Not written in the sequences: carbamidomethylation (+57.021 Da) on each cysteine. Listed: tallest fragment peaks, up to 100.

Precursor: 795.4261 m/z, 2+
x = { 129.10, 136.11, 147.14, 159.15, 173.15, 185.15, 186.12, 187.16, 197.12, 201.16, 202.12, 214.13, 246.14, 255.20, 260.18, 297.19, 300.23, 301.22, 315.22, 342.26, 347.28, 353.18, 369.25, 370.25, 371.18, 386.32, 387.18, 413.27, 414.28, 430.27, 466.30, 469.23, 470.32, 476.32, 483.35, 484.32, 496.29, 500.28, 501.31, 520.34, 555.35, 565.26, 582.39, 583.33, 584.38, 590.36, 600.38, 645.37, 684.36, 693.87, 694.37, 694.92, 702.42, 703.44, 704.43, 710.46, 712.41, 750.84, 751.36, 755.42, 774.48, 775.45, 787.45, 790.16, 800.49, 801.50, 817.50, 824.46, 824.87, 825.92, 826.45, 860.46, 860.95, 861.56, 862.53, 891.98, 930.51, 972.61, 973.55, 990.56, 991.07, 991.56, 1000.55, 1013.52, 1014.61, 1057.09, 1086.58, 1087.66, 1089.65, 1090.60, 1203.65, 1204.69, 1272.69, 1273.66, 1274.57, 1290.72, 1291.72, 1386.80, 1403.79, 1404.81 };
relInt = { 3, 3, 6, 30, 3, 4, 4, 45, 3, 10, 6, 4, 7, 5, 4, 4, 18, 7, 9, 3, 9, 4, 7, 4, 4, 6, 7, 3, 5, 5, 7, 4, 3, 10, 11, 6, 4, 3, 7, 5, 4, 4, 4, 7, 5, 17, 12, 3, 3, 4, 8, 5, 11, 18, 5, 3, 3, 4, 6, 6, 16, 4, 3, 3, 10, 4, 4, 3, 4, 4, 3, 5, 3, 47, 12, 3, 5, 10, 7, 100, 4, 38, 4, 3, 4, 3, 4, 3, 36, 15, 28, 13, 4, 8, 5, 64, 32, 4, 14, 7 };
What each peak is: 147.14 is y1, 260.18 is y2, 347.28 is y3, 476.32 is y4, 590.36 is y5, 703.44 is y6, 774.48 is y7, 861.56 is y8, 990.56 is y9, 1089.65 is y10, 1203.65 is y11, 1290.72 is y12, 1403.79 is y13, 702.42 is y13^2, 187.16 is b2, 300.23 is b3, 387.18 is b4, 501.31 is b5, 600.38 is b6, 1000.55 is b10, 1272.69 is y12-18, 1273.66 is y12-17, 1386.80 is y13-17, 369.25 is b4-18, 483.35 is b5-18, 582.39 is b6-18, 583.33 is b6-17, 712.41 is b7-17, 159.15 is a2, 1086.58 is a11, 972.61 is a10 or y9-18, 704.43 is y6 13C, 775.45 is y7 13C, 862.53 is y8 13C, 1090.60 is y10 13C, 1204.69 is y11 13C, 1274.57 is y12-17 13C, 1291.72 is y12 13C, 1404.81 is y13 13C
Rank 1: SVISNVESALNESLK (confident)
Modifications: none; Calculated mass: 1588.8308 Da; Intensity explained: 68%; Backbone bonds with an ion: 13 of 14; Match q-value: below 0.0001; Taxon: Nitrosopumilus maritimus; Order not fixed by the main ion series: S1-V2

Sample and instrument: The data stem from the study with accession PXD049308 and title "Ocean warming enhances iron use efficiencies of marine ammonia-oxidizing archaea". The origin of the sample is Nitrosopumilus maritimus SCM1. The sample: strain: SCM1; material: whole cells; medium: trace metal clean medium with 1 mM ammonia. Peptides were produced with trypsin as the protease. Data acquired on Orbitrap Fusion. Fragment tolerance: 0.5 m/z.